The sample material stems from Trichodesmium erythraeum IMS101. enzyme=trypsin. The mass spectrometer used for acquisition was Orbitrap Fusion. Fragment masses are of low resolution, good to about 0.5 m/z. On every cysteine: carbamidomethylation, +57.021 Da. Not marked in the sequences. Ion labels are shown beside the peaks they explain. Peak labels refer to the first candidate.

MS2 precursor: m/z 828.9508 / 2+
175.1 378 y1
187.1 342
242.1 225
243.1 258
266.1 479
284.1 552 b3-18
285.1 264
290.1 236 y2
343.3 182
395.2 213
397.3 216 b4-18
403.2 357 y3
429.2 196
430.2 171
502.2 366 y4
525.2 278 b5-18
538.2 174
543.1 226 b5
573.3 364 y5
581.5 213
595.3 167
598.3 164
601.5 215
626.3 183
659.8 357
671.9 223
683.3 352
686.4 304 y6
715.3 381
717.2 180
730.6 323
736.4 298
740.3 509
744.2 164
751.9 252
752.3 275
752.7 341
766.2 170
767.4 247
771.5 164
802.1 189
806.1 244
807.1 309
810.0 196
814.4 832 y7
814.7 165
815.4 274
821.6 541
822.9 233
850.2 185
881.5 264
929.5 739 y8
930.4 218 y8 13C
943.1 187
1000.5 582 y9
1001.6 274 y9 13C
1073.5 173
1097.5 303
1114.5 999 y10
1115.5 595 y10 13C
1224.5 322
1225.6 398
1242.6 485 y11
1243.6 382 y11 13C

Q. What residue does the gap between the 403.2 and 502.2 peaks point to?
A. The distance between the peaks is 99.0, which fits the residue mass of valine (V), 99.1.

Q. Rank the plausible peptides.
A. {"LSTIQNADQIAVLDR": "99%"}

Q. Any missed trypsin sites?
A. The peptide contains none.

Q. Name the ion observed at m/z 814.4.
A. m/z 814.4 is y7: the last 7 residues (QIAVLDR), charge 1+.

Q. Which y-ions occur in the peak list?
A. y1, y2, y3, y4, y5, y6, y7, y8, y9, y10 and y11.